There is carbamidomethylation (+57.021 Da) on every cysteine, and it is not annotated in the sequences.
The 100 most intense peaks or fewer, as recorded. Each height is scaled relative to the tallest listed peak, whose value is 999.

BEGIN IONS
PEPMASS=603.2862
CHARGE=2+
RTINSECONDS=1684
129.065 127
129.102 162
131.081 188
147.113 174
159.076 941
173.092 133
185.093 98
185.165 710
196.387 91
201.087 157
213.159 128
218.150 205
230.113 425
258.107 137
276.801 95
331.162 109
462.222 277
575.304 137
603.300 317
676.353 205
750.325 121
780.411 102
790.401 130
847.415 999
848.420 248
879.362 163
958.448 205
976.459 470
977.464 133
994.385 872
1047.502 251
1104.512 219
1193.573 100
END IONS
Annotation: 129.065 int(GA), 129.102 y1-H2O+, 131.081 a2+, 147.113 y1+, 159.076 b2+, 173.092 int(AE-CO), 201.087 int(AE), 218.150 y2+, 230.113 b3+, 258.107 int(GAE), 462.222 y4+, 575.304 y5+, 676.353 y6+, 790.401 y7+, 847.415 y8+, 848.420 y8+ iso1, 958.448 y9-H2O+, 976.459 y9+, 977.464 y9+ iso1, 1047.502 y10+, 1104.512 y11+
Candidate: TGAEGNTLDEAK
Probability: 0.99
Close rivals: nothing close
Error: +0.6 ppm | Share of listed intensity explained: 67% | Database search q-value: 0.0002

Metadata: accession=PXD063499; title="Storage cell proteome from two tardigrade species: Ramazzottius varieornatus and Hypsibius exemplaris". The study's record names Ramazzottius varieornatus and Hypsibius exemplaris. Two tardigrade species with different desiccation tolerance were compared by proteomics of their isolated storage cells, aiming to identify protein differences that could explain the tolerance disparity. Storage cells were isolated from starved adult animals of each species. Storage cells from 100 starved adults per replicate isolated in HBSS, filtered (35 µm), processed with iST kit (lysis, trypsin digestion); nanoLC C18 120 min gradient, Orbitrap Exploris 480 with FAIMS (CV -45/-60), DDA HCD. Sample conditions: material: storage cells; treatment: starved 48 h. Proteolytic enzyme: trypsin. Run on Orbitrap Exploris 480, fragmented with HCD.